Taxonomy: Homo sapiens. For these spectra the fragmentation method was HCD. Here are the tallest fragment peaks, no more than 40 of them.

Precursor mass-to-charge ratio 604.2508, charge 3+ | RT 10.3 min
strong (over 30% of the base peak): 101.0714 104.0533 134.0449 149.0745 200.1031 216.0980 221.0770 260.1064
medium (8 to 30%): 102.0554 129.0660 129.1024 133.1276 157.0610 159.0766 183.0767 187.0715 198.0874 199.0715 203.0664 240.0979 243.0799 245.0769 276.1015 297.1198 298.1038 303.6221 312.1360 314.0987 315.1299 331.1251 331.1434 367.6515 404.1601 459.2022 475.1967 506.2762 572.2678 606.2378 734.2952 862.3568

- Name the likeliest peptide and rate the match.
  MQAQM(+15.99)QQSQAQGEQSD
Confidence: confident, 99%

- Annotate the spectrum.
  134.0449	y1
221.0770	y2
260.1064	b2
331.1434	b3
459.2022	b4
606.2378	b5
734.2952	b6
862.3568	b7
203.0664	y2-18
331.1251	y3-18
243.0799	b2-17
159.0766	int. GE-28
187.0715	int. GE
198.0874	int. QS-18
200.1031	int. QA
216.0980	int. QS
276.1015	int. QM(+15.99)
297.1198	int. QGE-18
315.1299	int. QGE
404.1601	int. QM(+15.99)Q
475.1967	int. QAQM(+15.99)
101.0714	immonium Q
102.0554	immonium E
104.0533	immonium M

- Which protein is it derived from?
  Septin-1 (SEPTIN1, Q8WYJ6), residues 355 to 370.

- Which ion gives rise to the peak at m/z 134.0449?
  The ion observed at m/z 134.0449 is y1. It represents the last residue (D), charge 1+.

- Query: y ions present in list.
  y1 and y2.

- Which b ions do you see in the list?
  b2, b3, b4, b5, b6 and b7.